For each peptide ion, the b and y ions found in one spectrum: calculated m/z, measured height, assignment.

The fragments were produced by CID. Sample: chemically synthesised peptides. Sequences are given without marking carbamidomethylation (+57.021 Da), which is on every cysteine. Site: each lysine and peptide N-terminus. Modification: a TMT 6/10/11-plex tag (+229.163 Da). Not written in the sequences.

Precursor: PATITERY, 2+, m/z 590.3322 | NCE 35
peak 182.08 / 3.0 <y1+>
peak 327.22 / 2.0 <b1+>
peak 338.18 / 60.0 <y2+>
peak 391.71 / 1.0 <y6++>
peak 398.26 / 19.0 <b2+>
peak 467.22 / 5.0 <y3+>
peak 499.31 / 100.0 <b3+>
peak 568.27 / 83.0 <y4+>
peak 612.39 / 38.0 <b4+>
peak 681.36 / 11.0 <y5+>
peak 713.44 / 35.0 <b5+>
peak 782.40 / 19.0 <y6+>
peak 842.48 / 78.0 <b6+>
peak 853.44 / 12.0 <y7+>

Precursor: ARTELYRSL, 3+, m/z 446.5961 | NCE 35
peak 229.16 / 28.6 <b2++>
peak 344.20 / 57.1 <b4++>
peak 400.75 / 14.3 <b5++>
peak 482.28 / 28.6 <b6++>
peak 538.30 / 100.0 <y4+>
peak 651.38 / 57.1 <y5+>

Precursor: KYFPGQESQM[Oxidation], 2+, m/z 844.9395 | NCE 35
peak 294.11 / 2.0 <y2+>
peak 381.14 / 2.0 <y3+>
peak 526.32 / 3.0 <b5++>
peak 587.43 / 22.0 <b1+>
peak 590.35 / 17.0 <b6++>
peak 638.24 / 1.0 <y5+>
peak 654.87 / 46.0 <b7++>
peak 695.27 / 2.0 <y6+>
peak 698.39 / 30.0 <b8++>
peak 750.49 / 29.0 <b2+>
peak 762.42 / 79.0 <b9++>
peak 792.32 / 50.0 <y7+>
peak 897.56 / 100.0 <b3+>
peak 939.39 / 10.0 <y8+>
peak 994.61 / 2.0 <b4+>
peak 1051.63 / 7.0 <b5+>
peak 1102.45 / 4.0 <y9+>
peak 1179.69 / 15.0 <b6+>
peak 1308.74 / 18.0 <b7+>
peak 1395.77 / 12.0 <b8+>
peak 1523.83 / 2.0 <b9+>

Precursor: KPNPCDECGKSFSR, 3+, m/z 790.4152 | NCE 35
peak 248.63 / 3.0 <y4++>
peak 294.22 / 2.0 <b1++>
peak 399.77 / 4.0 <b3++>
peak 427.26 / 2.0 <y5++>
peak 455.77 / 3.0 <y6++>
peak 496.25 / 3.0 <y4+>
peak 528.31 / 3.0 <b5++>
peak 535.78 / 15.0 <y7++>
peak 585.82 / 29.0 <b6++>
peak 587.43 / 41.0 <b1+>
peak 600.31 / 100.0 <y8++>
peak 650.34 / 3.0 <b7++>
peak 657.82 / 5.0 <y9++>
peak 684.48 / 2.0 <b2+>
peak 730.36 / 4.0 <b8++>
peak 737.83 / 36.0 <y10++>
peak 758.87 / 38.0 <b9++>
peak 798.52 / 7.0 <b3+>
peak 843.38 / 1.0 <y12++>
peak 891.91 / 36.0 <y13++>
peak 895.58 / 2.0 <b4+>
peak 910.53 / 3.0 <y6+>
peak 937.50 / 4.0 <b10++>
peak 981.01 / 1.0 <b11++>
peak 1054.55 / 4.0 <b12++>
peak 1055.61 / 2.0 <b5+>
peak 1070.56 / 16.0 <y7+>
peak 1098.06 / 26.0 <b13++>
peak 1170.63 / 38.0 <b6+>
peak 1199.60 / 9.0 <y8+>
peak 1299.68 / 5.0 <b7+>
peak 1314.63 / 1.0 <y9+>
peak 1571.71 / 3.0 <y11+>
peak 1782.81 / 4.0 <y13+>

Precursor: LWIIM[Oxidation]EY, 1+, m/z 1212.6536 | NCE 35
peak 343.25 / 5.0 <b1+>
peak 458.16 / 1.0 <y3+>
peak 529.33 / 41.0 <b2+>
peak 571.24 / 3.0 <y4+>
peak 642.42 / 71.0 <b3+>
peak 755.50 / 100.0 <b4+>
peak 870.41 / 9.0 <y6+>
peak 902.54 / 32.0 <b5+>
peak 1031.58 / 81.0 <b6+>

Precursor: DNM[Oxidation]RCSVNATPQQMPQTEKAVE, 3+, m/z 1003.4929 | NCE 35
peak 345.20 / 10.3 <b1+>
peak 565.82 / 6.9 <y8++>
peak 611.78 / 3.4 <b8++>
peak 647.30 / 6.9 <b9++>
peak 675.42 / 13.8 <y4+>
peak 697.82 / 20.7 <b10++>
peak 804.47 / 6.9 <y5+>
peak 807.92 / 17.2 <y12++>
peak 810.38 / 10.3 <b12++>
peak 858.45 / 6.9 <y13++>
peak 874.41 / 37.9 <b13++>
peak 893.96 / 13.8 <y14++>
peak 905.51 / 10.3 <y6+>
peak 939.93 / 48.3 <b14++>
peak 1033.57 / 3.4 <y7+>
peak 1052.48 / 3.4 <b16++>
peak 1130.63 / 100.0 <y8+>
peak 1261.67 / 17.2 <y9+>
peak 1293.59 / 3.4 <b9+>
peak 1332.64 / 17.2 <y21++>
peak 1389.72 / 6.9 <y10+>
peak 1394.64 / 24.1 <b10+>
peak 1614.84 / 17.2 <y12+>

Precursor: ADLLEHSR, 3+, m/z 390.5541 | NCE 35
peak 175.12 / 6.0 <y1+>
peak 200.11 / 18.0 <y3++>
peak 262.15 / 22.0 <y2+>
peak 321.17 / 10.0 <y5++>
peak 377.71 / 39.0 <y6++>
peak 399.21 / 48.0 <y3+>
peak 416.23 / 58.0 <b2+>
peak 454.76 / 9.0 <b6++>
peak 498.27 / 4.0 <b7++>
peak 528.25 / 70.0 <y4+>
peak 529.32 / 100.0 <b3+>
peak 641.34 / 6.0 <y5+>
peak 642.40 / 30.0 <b4+>
peak 771.45 / 12.0 <b5+>

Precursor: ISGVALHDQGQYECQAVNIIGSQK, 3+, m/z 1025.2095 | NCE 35
peak 343.25 / 5.4 <b1+>
peak 376.28 / 14.1 <y1+>
peak 430.29 / 4.3 <b2+>
peak 454.28 / 3.3 <b7++>
peak 487.31 / 5.4 <b3+>
peak 504.33 / 8.7 <y2+>
peak 511.80 / 1.1 <b8++>
peak 544.34 / 4.3 <y8++>
peak 575.82 / 22.8 <b9++>
peak 586.38 / 13.0 <b4+>
peak 591.37 / 12.0 <y3+>
peak 604.34 / 4.3 <b10++>
peak 648.39 / 72.8 <y4+>
peak 657.41 / 18.5 <b5+>
peak 668.36 / 13.0 <b11++>
peak 723.90 / 1.1 <y11++>
peak 749.90 / 14.1 <b12++>
peak 761.47 / 100.0 <y5+>
peak 770.50 / 17.4 <b6+>
peak 788.42 / 2.2 <y12++>
peak 814.42 / 29.3 <b13++>
peak 869.95 / 3.3 <y13++>
peak 874.56 / 28.3 <y6+>
peak 894.43 / 8.7 <b14++>
peak 907.56 / 16.3 <b7+>
peak 958.46 / 43.5 <b15++>
peak 962.49 / 21.7 <y15++>
peak 988.60 / 71.7 <y7+>
peak 993.98 / 66.3 <b16++>
peak 1043.51 / 40.2 <b17++>
peak 1087.67 / 25.0 <y8+>
peak 1100.54 / 54.3 <b18++>
peak 1150.64 / 78.3 <b9+>
peak 1152.57 / 14.1 <y18++>
peak 1157.08 / 94.6 <b19++>
peak 1158.70 / 28.3 <y9+>
peak 1207.66 / 6.5 <b10+>
peak 1209.11 / 4.3 <y19++>
peak 1213.62 / 67.4 <b20++>
peak 1242.13 / 9.8 <b21++>
peak 1244.63 / 3.3 <y20++>
peak 1285.65 / 5.4 <b22++>
peak 1286.76 / 7.6 <y10+>
peak 1294.16 / 5.4 <y21++>
peak 1322.67 / 2.2 <y22++>
peak 1335.72 / 12.0 <b11+>
peak 1349.68 / 26.1 <b23++>
peak 1366.19 / 3.3 <y23++>
peak 1446.79 / 12.0 <y11+>
peak 1498.79 / 5.4 <b12+>
peak 1575.84 / 7.6 <y12+>
peak 1627.83 / 5.4 <b13+>
peak 1738.90 / 2.2 <y13+>
peak 1923.98 / 2.2 <y15+>

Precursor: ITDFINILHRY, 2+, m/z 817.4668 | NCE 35
peak 338.18 / 4.0 <y2+>
peak 343.25 / 16.0 <b1+>
peak 444.30 / 8.0 <b2+>
peak 475.24 / 11.0 <y3+>
peak 538.31 / 1.0 <y8++>
peak 559.33 / 88.0 <b3+>
peak 588.33 / 13.0 <y4+>
peak 595.82 / 3.0 <y9++>
peak 646.34 / 2.0 <y10++>
peak 648.88 / 9.0 <b9++>
peak 701.41 / 8.0 <y5+>
peak 706.40 / 19.0 <b4+>
peak 726.93 / 63.0 <b10++>
peak 819.48 / 3.0 <b5+>
peak 928.54 / 9.0 <y7+>
peak 933.52 / 21.0 <b6+>
peak 1046.61 / 24.0 <b7+>
peak 1075.60 / 100.0 <y8+>
peak 1159.69 / 26.0 <b8+>
peak 1190.63 / 12.0 <y9+>
peak 1291.68 / 39.0 <y10+>
peak 1296.75 / 6.0 <b9+>

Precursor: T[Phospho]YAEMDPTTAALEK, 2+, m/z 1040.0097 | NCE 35
peak 376.28 / 7.0 <y1+>
peak 411.18 / 6.0 <b1+>
peak 505.32 / 5.0 <y2+>
peak 574.25 / 2.0 <b2+>
peak 618.40 / 6.0 <y3+>
peak 645.28 / 6.0 <b3+>
peak 689.44 / 7.0 <y4+>
peak 760.48 / 7.0 <y5+>
peak 774.33 / 11.0 <b4+>
peak 861.52 / 5.0 <y6+>
peak 905.37 / 8.0 <b5+>
peak 962.57 / 3.0 <y7+>
peak 1020.39 / 55.0 <b6+>
peak 1059.62 / 100.0 <y8+>
peak 1174.65 / 13.0 <y9+>
peak 1305.69 / 14.0 <y10+>
peak 1434.73 / 7.0 <y11+>
peak 1461.62 / 2.0 <b11+>
peak 1505.77 / 7.0 <y12+>
peak 1574.70 / 2.0 <b12+>
peak 1668.84 / 12.0 <y13+>
peak 1703.74 / 2.0 <b13+>

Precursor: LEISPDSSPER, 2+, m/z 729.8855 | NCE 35
peak 343.25 / 8.0 <b1+>
peak 401.21 / 3.0 <y3+>
peak 472.30 / 26.0 <b2+>
peak 488.25 / 3.0 <y4+>
peak 558.76 / 3.0 <y10++>
peak 575.28 / 100.0 <y5+>
peak 585.38 / 15.0 <b3+>
peak 672.41 / 21.0 <b4+>
peak 690.31 / 2.0 <y6+>
peak 787.36 / 11.0 <y7+>
peak 874.39 / 14.0 <y8+>
peak 884.49 / 84.0 <b6+>
peak 971.52 / 4.0 <b7+>
peak 987.47 / 16.0 <y9+>
peak 1058.56 / 9.0 <b8+>
peak 1116.52 / 13.0 <y10+>
peak 1284.65 / 8.0 <b10+>

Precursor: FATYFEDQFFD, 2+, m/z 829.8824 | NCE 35
peak 281.11 / 20.0 <y2+>
peak 428.18 / 30.0 <y3+>
peak 448.28 / 20.0 <b2+>
peak 549.32 / 30.0 <b3+>
peak 556.24 / 10.0 <y4+>
peak 671.27 / 60.0 <y5+>
peak 712.39 / 90.0 <b4+>
peak 800.31 / 60.0 <y6+>
peak 859.46 / 70.0 <b5+>
peak 947.38 / 40.0 <y7+>
peak 988.50 / 80.0 <b6+>
peak 1103.52 / 20.0 <b7+>
peak 1110.44 / 20.0 <y8+>
peak 1231.58 / 100.0 <b8+>
peak 1282.53 / 10.0 <y10+>
peak 1378.65 / 80.0 <b9+>